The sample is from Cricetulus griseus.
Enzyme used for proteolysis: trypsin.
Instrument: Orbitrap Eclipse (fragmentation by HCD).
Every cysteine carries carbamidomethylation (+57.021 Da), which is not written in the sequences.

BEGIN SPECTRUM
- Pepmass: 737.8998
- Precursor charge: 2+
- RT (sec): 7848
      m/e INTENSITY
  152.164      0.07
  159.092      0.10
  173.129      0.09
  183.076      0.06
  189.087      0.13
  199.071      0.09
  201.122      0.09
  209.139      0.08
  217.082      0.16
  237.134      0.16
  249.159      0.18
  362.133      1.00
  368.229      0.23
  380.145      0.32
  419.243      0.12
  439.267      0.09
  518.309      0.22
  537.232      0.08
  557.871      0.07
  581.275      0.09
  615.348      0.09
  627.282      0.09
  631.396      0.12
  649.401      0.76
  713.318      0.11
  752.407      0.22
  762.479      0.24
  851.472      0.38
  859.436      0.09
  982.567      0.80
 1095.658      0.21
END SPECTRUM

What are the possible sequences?
DTYIGYLPLAHVL [very high]

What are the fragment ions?
368.229 -> y3 +HVL, 439.267 -> y4 +A, 649.401 -> y6 +PL, 762.479 -> y7 +L, 982.567 -> y9 +GY, 1095.658 -> y10 +I, 217.082 -> b2 +DT, 380.145 -> b3 +Y, 713.318 -> b6 +IGY, 199.071 -> b2-H2O, 362.133 -> b3-H2O, 189.087 -> a2, 209.139 -> int. HV-CO, 237.134 -> int. HV, 419.243 -> int. PLAH, 518.309 -> int. PLAHV

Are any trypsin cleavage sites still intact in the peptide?
Missed sites: 0.

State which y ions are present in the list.
y3, y4, y6, y7, y9 and y10.